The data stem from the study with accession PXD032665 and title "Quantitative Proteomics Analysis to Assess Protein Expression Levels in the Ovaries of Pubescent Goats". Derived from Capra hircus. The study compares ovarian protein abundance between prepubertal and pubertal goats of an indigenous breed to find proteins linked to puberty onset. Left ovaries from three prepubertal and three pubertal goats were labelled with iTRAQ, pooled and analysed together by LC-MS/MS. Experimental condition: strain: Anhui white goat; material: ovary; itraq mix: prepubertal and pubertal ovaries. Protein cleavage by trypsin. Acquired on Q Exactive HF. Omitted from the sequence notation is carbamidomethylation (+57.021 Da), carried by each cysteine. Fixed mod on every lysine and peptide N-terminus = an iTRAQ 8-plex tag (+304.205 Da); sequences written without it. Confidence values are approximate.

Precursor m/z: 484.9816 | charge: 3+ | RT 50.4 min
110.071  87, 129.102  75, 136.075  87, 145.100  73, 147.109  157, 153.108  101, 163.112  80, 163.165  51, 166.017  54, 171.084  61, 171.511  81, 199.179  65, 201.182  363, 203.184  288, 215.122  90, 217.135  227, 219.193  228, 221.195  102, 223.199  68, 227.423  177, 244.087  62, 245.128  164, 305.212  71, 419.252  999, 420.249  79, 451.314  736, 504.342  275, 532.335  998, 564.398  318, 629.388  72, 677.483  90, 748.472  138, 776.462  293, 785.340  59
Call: NLPFLIK - 0.90 / NIPFLLK - 0.10
PTMs: only the fixed ones
Formula: C56[13C]14H117N15[15N]2O15
Theoretical neutral mass: 1451.9325 Da
Error: -6.6 ppm
Explained intensity: 58%
Measured neutral mass: 1451.923 Da
Identified fragments (top candidate):
245.128 → int(PF)
305.212 → cleaved tag
419.252 → b_1
451.314 → y_1
504.342 → a_2
532.335 → b_2
564.398 → y_2
629.388 → b_3
677.483 → y_3
776.462 → b_4